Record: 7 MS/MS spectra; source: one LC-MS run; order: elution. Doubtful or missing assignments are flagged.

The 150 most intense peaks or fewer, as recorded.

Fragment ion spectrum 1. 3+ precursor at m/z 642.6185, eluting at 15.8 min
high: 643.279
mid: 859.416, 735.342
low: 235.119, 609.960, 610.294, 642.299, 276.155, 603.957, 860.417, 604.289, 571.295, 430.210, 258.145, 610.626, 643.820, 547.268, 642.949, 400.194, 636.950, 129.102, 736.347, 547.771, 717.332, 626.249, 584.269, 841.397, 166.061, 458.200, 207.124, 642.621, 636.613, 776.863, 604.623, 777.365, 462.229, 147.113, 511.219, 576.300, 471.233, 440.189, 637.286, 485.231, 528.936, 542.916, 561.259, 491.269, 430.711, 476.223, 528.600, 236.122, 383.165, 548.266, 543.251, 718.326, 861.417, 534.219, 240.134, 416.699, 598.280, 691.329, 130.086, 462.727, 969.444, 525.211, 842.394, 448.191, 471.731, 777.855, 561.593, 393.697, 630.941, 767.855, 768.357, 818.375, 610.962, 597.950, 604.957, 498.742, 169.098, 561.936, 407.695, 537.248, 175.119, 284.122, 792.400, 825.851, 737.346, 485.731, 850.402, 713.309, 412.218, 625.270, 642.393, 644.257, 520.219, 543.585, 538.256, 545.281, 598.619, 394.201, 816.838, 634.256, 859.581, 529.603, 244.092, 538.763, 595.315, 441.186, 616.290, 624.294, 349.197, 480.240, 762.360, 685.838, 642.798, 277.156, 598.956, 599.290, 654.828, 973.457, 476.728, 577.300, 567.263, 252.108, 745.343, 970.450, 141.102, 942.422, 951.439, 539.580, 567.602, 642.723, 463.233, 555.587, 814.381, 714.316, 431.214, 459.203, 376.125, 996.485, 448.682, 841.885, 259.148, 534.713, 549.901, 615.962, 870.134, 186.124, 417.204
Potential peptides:
* EDGRPPT[Phospho]PHPADKGDEK [near certain]
Elemental formula: C77H121N24O32P
Peak annotations: 129.102 (y1-H2O), 130.086 (y1-NH3), 141.102 (int(PA-CO)), 147.113 (y1), 169.098 (int(PA)), 186.124 (int(KG)), 207.124 (int(PH-CO)), 235.119 (int(PH)), 236.122 (int(PH) isotope), 258.145 (y2-H2O), 259.148 (y2-H2O isotope), 276.155 (y2), 277.156 (y2 isotope), 284.122 (int(PAD)), 376.125 (int(PPT[Phospho])), 412.218 (int(PADK)), 416.699 (b8-H3PO4^2), 417.204 (b8-H3PO4^2 isotope), 430.210 (y8^2), 430.711 (y8^2 isotope), 431.214 (y8^2 2nd isotope), 440.189 (b4-H2O), 458.200 (b4), 459.203 (b4 isotope), 485.231 (b9-H3PO4^2), 485.731 (b9-H3PO4^2 isotope), 498.742 (y9^2), 525.211 (b9-H2O^2), 534.219 (b9^2), 537.248 (b5-H2O), 547.268 (y10^2), 547.771 (y10^2 isotope), 561.259 (y15^3), 561.593 (y15^3 isotope), 576.300 (y5), 577.300 (y5 isotope), 584.269 (int(PADKGD)), 609.960 (parent-H3PO4^3), 610.294 (parent-H3PO4^3 isotope), 610.626 (parent-H3PO4^3 2nd isotope), 610.962 (parent-H3PO4^3 3rd isotope), 636.613 (parent-H2O^3), 636.950 (parent-NH3^3), 637.286 (parent-NH3^3 isotope), 642.621 (parent^3), 642.949 (parent^3 isotope), 685.838 (y13-H3PO4^2), 691.329 (y6), 735.342 (b7-H3PO4), 736.347 (b7-H3PO4 isotope), 737.346 (b7-H3PO4 2nd isotope), 745.343 (y7-NH3), 762.360 (y7), 776.863 (b15-H3PO4^2), 777.365 (b15-H3PO4^2 isotope), 792.400 (y15-H3PO4^2), 816.838 (b15-H2O^2), 825.851 (b15^2), 841.397 (y15^2), 859.416 (y8), 860.417 (y8 isotope), 861.417 (y8 2nd isotope), 969.444 (b9-H3PO4), 970.450 (b9-H3PO4 isotope), 996.485 (y9)

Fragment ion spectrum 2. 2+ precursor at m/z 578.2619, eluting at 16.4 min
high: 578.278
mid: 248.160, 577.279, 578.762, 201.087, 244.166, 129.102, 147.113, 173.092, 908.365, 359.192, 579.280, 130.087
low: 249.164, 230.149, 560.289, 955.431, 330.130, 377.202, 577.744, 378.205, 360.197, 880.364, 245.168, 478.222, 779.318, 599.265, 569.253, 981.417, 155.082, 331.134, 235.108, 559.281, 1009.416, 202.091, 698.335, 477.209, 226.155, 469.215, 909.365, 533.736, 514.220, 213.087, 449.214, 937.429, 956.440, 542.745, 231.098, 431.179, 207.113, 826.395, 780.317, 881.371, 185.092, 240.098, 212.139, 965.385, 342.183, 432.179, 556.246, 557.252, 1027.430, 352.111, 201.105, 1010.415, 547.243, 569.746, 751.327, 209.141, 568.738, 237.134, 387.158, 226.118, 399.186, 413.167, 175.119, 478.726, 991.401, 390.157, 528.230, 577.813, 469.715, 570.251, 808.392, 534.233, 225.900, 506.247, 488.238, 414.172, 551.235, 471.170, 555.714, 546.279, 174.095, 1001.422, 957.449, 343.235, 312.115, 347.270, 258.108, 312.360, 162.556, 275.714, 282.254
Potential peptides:
* AEEQVAEETK with a sodium ion in place of a proton (+21.982 Da); the site is not settled [very likely]
Peak annotations: 129.102 (y1-H2O), 130.087 (y1-NH3), 147.113 (y1), 173.092 (a2), 174.095 (a2 isotope), 201.087 (b2), 202.091 (b2 isotope), 213.087 (int(ET-H2O)), 230.149 (y2-H2O), 231.098 (int(ET)), 240.098 (int(EQ-H2O)), 248.160 (y2), 249.164 (y2 isotope), 258.108 (int(EQ)), 312.115 (b3-H2O), 330.130 (b3), 352.111 (int(AE[Cation:Na]E)), 359.192 (y3-H2O), 360.197 (y3-H2O isotope), 377.202 (y3), 469.215 (y8-H2O^2), 469.715 (y8-H2O^2 isotope), 478.222 (y8^2), 478.726 (y8^2 isotope), 528.230 (y4), 533.736 (y9-H2O^2), 534.233 (y9-H2O^2 isotope), 542.745 (y9^2), 569.253 (parent-H2O^2), 569.746 (parent-NH3^2), 570.251 (parent-NH3^2 isotope), 599.265 (y5), 698.335 (y6), 751.327 (a7), 779.318 (b7), 780.317 (b7 isotope), 808.392 (y7-H2O), 826.395 (y7), 880.364 (a8), 881.371 (a8 isotope), 908.365 (b8), 909.365 (b8 isotope), 937.429 (y8-H2O), 955.431 (y8), 956.440 (y8 isotope), 957.449 (y8 2nd isotope), 981.417 (a9), 991.401 (b9-H2O), 1009.416 (b9), 1010.415 (b9 isotope)

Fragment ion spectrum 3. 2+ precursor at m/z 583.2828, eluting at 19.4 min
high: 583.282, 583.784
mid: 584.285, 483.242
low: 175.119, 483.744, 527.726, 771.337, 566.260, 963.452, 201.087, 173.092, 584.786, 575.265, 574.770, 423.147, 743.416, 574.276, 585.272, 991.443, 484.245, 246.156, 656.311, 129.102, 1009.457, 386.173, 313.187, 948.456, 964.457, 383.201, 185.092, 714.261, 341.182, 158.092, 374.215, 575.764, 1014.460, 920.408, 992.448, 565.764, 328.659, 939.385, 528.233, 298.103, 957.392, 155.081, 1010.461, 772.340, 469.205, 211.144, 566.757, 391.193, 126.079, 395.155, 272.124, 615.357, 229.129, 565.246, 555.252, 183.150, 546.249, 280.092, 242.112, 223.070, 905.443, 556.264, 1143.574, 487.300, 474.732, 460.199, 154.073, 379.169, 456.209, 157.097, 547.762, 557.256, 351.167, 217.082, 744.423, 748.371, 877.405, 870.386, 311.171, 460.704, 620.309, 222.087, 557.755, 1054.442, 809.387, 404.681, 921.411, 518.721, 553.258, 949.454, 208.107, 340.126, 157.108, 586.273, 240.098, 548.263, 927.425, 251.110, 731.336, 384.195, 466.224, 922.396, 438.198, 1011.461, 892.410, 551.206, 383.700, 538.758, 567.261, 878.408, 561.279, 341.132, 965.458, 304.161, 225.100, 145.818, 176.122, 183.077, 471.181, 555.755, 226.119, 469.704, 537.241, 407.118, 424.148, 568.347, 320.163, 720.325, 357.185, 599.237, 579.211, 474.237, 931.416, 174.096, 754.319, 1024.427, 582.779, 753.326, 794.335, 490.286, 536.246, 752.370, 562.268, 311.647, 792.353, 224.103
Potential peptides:
* AEAEQQLQAR and a sodium ion in place of a proton (+21.982 Da), position not fixed by the fragments [very likely]
Peak annotations: 157.108 (y1-H2O), 158.092 (y1-NH3), 173.092 (a2), 174.096 (a2 isotope), 175.119 (y1), 176.122 (y1 isotope), 183.077 (b2-H2O), 201.087 (b2), 223.070 (int(AE[Cation:Na])), 229.129 (y2-NH3), 246.156 (y2), 272.124 (b3), 280.092 (int(E[Cation:Na]Q)), 313.187 (int(LQA)), 357.185 (y3-NH3), 374.215 (y3), 395.155 (a4), 423.147 (b4), 424.148 (b4 isotope), 474.237 (y8-H2O^2), 474.732 (y8-NH3^2), 483.242 (y8^2), 483.744 (y8^2 isotope), 484.245 (y8^2 2nd isotope), 487.300 (y4), 538.758 (y9-H2O^2), 547.762 (y9^2), 548.263 (y9^2 isotope), 551.206 (b5), 574.276 (parent-H2O^2), 574.770 (parent-NH3^2), 583.282 (parent^2), 583.784 (parent^2 isotope), 584.285 (parent^2 2nd isotope), 584.786 (parent^2 3rd isotope), 615.357 (y5), 743.416 (y6), 744.423 (y6 isotope), 792.353 (b7), 877.405 (y7-NH3), 878.408 (y7-NH3 isotope), 892.410 (a8), 920.408 (b8), 921.411 (b8 isotope), 948.456 (y8-NH3), 949.454 (y8-NH3 isotope), 963.452 (a9), 964.457 (a9 isotope), 965.458 (a9 2nd isotope), 991.443 (b9), 992.448 (b9 isotope)

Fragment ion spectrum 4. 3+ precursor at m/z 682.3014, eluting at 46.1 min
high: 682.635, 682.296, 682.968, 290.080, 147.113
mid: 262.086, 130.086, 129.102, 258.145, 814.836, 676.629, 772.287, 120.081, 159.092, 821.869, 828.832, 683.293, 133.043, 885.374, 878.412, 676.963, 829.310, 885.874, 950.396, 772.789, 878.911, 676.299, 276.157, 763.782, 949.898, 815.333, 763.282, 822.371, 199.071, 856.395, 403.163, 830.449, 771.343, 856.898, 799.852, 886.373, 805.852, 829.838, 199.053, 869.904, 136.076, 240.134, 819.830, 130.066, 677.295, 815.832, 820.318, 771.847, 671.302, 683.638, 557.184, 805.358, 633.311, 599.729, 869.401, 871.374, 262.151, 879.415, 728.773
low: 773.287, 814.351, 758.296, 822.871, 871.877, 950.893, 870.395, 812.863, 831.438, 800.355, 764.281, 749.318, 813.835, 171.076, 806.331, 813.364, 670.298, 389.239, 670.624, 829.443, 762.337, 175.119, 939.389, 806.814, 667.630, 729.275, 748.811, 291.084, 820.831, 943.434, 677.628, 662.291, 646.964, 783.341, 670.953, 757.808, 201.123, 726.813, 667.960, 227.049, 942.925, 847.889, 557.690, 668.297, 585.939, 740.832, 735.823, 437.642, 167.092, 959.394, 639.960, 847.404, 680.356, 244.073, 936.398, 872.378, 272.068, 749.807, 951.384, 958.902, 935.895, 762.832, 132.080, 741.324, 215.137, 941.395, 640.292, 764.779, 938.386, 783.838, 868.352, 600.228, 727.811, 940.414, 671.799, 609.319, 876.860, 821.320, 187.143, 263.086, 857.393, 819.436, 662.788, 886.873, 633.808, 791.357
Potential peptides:
* C[Carbamidomethyl]ELTAEC[Carbamidomethyl]PNLTESLLEK + a calcium ion in place of two protons (+37.947 Da) (site open) [very likely]
Peak annotations: 129.102 (y1-H2O), 130.066 (y2-NH3^2), 130.086 (y1-NH3), 133.043 (a1), 147.113 (y1), 258.145 (y2-H2O), 262.086 (a2), 263.086 (a2 isotope), 272.068 (b2-H2O), 276.157 (y2), 290.080 (b2), 291.084 (b2 isotope), 389.239 (y3), 403.163 (b3), 585.939 (y15^3), 676.299 (parent-H2O^3), 676.629 (parent-NH3^3), 676.963 (parent-NH3^3 isotope), 677.295 (parent-NH3^3 2nd isotope), 677.628 (parent-NH3^3 3rd isotope), 682.296 (parent^3), 682.635 (parent^3 isotope), 682.968 (parent^3 2nd isotope), 726.813 (y12-H2O^2), 735.823 (y12^2), 762.337 (y13-H2O^2), 762.832 (y13-H2O^2 isotope), 771.343 (y13^2), 771.847 (y13^2 isotope), 812.863 (y14-H2O^2), 813.364 (y14-H2O^2 isotope), 819.436 (y7), 821.869 (y14^2), 822.371 (y14^2 isotope), 822.871 (y14^2 2nd isotope), 869.401 (y15-H2O^2), 869.904 (y15-H2O^2 isotope), 878.412 (y15^2), 878.911 (y15^2 isotope), 879.415 (y15^2 2nd isotope), 942.925 (y16^2), 943.434 (y16^2 isotope)

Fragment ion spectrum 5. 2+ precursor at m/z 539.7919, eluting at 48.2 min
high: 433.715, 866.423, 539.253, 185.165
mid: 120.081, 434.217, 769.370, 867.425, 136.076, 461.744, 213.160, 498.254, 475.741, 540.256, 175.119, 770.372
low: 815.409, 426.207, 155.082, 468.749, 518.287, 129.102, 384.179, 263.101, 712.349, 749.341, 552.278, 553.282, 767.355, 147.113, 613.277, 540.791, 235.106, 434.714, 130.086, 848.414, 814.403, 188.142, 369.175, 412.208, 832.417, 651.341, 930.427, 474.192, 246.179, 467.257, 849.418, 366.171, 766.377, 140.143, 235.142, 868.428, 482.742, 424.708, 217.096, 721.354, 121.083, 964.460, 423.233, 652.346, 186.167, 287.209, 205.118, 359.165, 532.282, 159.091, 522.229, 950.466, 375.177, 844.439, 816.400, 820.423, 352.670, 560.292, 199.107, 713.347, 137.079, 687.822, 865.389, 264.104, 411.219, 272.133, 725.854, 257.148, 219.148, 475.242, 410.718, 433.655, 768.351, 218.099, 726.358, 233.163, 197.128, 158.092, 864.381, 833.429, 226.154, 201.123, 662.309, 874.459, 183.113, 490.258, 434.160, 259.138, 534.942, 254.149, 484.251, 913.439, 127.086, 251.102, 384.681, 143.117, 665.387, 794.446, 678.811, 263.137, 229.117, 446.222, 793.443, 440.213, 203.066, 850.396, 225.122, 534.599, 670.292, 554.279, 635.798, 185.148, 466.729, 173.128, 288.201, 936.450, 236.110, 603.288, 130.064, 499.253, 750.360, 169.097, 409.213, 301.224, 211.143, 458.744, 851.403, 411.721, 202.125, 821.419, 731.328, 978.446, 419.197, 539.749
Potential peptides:
* VLPGVDALSSV + a sodium ion in place of a proton (+21.982 Da) (site open) [very likely]
Peak annotations: 185.165 (a2), 186.167 (a2 isotope), 205.118 (y2), 213.160 (b2), 254.149 (int(PGV)), 613.277 (y6), 712.349 (y7), 713.347 (y7 isotope), 769.370 (y8), 770.372 (y8 isotope), 848.414 (y9-H2O), 849.418 (y9-H2O isotope), 866.423 (y9), 867.425 (y9 isotope), 868.428 (y9 2nd isotope), 874.459 (b9)

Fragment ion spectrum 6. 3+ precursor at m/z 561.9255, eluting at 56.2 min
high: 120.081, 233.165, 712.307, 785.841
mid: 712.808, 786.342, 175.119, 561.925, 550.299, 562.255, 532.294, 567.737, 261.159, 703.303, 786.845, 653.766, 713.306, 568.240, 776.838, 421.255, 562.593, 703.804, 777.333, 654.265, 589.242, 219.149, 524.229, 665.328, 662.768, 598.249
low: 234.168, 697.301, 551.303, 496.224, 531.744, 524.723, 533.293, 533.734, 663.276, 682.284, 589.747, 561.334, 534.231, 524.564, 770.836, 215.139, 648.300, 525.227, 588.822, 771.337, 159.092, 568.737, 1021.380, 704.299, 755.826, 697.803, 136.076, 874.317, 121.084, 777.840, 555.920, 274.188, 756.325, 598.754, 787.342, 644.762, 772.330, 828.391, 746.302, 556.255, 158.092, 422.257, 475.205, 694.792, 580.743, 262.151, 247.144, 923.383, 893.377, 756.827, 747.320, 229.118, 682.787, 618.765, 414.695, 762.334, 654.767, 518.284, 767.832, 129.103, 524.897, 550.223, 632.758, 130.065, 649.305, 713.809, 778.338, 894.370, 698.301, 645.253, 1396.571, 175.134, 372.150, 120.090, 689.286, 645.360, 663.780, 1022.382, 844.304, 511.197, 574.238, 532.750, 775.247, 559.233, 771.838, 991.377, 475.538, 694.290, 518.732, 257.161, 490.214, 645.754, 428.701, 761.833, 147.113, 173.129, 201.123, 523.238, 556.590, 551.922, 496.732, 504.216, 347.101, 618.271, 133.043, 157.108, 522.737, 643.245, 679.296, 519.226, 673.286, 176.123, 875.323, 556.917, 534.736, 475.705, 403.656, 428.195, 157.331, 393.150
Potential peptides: unassigned

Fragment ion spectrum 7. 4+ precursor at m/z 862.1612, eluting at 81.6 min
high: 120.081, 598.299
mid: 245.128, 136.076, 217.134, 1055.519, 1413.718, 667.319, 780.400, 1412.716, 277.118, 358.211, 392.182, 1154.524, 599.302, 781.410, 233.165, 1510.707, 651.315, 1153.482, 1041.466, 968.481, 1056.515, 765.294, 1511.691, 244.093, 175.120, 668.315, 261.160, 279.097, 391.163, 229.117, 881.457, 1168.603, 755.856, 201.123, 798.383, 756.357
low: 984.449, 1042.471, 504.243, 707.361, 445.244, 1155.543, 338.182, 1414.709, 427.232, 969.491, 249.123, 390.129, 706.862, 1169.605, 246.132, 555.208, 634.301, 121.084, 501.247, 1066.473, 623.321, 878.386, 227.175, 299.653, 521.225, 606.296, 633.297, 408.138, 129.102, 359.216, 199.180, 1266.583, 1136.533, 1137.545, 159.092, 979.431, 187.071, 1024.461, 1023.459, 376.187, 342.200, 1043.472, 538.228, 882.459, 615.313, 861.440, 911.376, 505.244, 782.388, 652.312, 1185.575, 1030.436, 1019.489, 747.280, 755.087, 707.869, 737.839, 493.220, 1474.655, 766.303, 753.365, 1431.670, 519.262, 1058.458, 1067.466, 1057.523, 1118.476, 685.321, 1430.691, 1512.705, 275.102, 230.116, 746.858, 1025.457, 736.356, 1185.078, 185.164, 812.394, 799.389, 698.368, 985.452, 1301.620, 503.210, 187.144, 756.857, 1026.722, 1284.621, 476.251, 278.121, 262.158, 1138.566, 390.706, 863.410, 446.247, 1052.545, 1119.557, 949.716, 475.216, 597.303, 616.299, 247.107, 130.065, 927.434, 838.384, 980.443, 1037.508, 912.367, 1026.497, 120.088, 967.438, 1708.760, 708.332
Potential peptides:
* LFDQFFGEGLFEYDLLPFLSSTIS[Phospho]PYYR as its M+1 isotope [near certain]
Elemental formula: C164H227N32O48P
Peak annotations: 120.081 (F immonium), 121.084 (F immonium isotope), 136.076 (Y immonium), 175.120 (y1), 187.071 (int(GE)), 199.180 (int(LL-CO)), 201.123 (int(LS)), 217.134 (int(PF-CO)), 227.175 (int(LL)), 229.117 (int(DL)), 233.165 (a2), 244.093 (int(DQ)), 245.128 (int(PF)), 246.132 (int(PF) isotope), 249.123 (int(FE-CO)), 261.160 (b2), 277.118 (int(FE)), 278.121 (int(FE) isotope), 279.097 (int(YD)), 299.653 (y4^2), 338.182 (y2), 342.200 (int(DLL)), 358.211 (int(LPF)), 359.216 (int(LPF) isotope), 376.187 (b3), 390.129 (int(EYD-H2O)), 390.706 (y6-H3PO4^2), 391.163 (int(FDQ)), 392.182 (int(YDL)), 408.138 (int(EYD)), 445.244 (int(PFLS)), 446.247 (int(PFLS) isotope), 476.251 (a4), 501.247 (y3), 504.243 (b4), 505.244 (b4 isotope), 521.225 (int(EYDL)), 538.228 (int(FDQF)), 555.208 (int(FEYD)), 598.299 (y4), 599.302 (y4 isotope), 623.321 (a5), 633.297 (b5-H2O), 634.301 (b5-NH3), 651.315 (b5), 667.319 (y5-H3PO4), 706.862 (y12-H3PO4^2), 707.361 (y12-H3PO4^2 isotope), 707.869 (y12-H3PO4^2 2nd isotope), 746.858 (y12-H2O^2), 747.280 (y5-H2O), 755.856 (y12^2), 756.357 (y12^2 isotope), 756.857 (y12^2 2nd isotope), 765.294 (y5), 766.303 (y5 isotope), 780.400 (y6-H3PO4), 781.410 (y6-H3PO4 isotope), 798.383 (b6), 799.389 (b6 isotope), 812.394 (y13^2), 838.384 (b7-NH3), 878.386 (y6), 881.457 (y7-H3PO4), 882.459 (y7-H3PO4 isotope), 967.438 (b8-NH3), 968.481 (y8-H3PO4), 969.491 (y8-H3PO4 isotope), 979.431 (y7), 984.449 (b8), 985.452 (b8 isotope), 1023.459 (b9-H2O), 1024.461 (b9-NH3), 1025.457 (b9-NH3 isotope), 1041.466 (b9), 1042.471 (b9 isotope), 1043.472 (b9 2nd isotope), 1055.519 (y9-H3PO4), 1056.515 (y9-H3PO4 isotope), 1057.523 (y9-H3PO4 2nd isotope), 1066.473 (y8), 1136.533 (b10-H2O), 1137.545 (b10-H2O isotope), 1153.482 (y9), 1168.603 (y10-H3PO4), 1169.605 (y10-H3PO4 isotope), 1266.583 (y10), 1301.620 (b11), 1412.716 (y12-H3PO4), 1413.718 (y12-H3PO4 isotope), 1430.691 (b12), 1510.707 (y12), 1708.760 (b14)

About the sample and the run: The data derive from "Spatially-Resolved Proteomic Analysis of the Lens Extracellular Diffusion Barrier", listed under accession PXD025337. The sample was obtained from Bos taurus. Sample details: material: lens cortex (laser capture microdissected). Cleaved with trypsin. Fragment spectra were generated by HCD and measured on Q Exactive Plus.